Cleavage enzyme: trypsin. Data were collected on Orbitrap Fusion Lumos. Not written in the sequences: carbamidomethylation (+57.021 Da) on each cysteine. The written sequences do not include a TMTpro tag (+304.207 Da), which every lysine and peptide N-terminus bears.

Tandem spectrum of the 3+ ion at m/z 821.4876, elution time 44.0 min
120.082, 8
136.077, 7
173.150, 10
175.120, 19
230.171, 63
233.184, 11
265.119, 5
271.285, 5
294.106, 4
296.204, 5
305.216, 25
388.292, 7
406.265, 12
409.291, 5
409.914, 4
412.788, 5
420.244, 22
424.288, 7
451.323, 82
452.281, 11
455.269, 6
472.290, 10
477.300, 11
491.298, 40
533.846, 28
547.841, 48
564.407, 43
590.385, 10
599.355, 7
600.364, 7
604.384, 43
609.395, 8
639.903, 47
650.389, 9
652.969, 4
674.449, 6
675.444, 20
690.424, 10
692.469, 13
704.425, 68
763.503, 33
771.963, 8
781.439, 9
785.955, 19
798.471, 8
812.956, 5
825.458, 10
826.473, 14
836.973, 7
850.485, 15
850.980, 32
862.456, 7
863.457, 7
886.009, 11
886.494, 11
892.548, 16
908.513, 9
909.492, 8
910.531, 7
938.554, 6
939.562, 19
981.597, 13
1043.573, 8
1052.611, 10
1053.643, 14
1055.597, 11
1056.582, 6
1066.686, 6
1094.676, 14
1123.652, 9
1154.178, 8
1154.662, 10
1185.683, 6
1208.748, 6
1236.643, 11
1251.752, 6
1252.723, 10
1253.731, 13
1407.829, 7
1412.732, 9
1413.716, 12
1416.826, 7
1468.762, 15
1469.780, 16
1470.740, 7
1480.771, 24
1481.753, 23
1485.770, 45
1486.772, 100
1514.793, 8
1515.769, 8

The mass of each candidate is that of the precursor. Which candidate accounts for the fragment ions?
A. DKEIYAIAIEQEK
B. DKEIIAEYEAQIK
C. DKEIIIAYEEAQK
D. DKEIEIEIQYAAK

Option B. Matches among the b and y ions: 6 for A, 16 for B, 8 for C and 6 for D.

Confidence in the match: 99%
Interpreted peaks:
y1 451.323
b7++ 704.425
b4++ 547.841
b6++ 639.903
y2 564.407
b5++ 604.384
b3++ 491.298
y4 763.503
cleaved tag 305.216
b1 420.244
y3-NH3 675.444
b8++ 785.955
y5 892.548
b9++ 850.485
b4 1094.676
b3 981.597
y3 692.469
Y immonium 136.077
b7 1407.829
a4 1066.686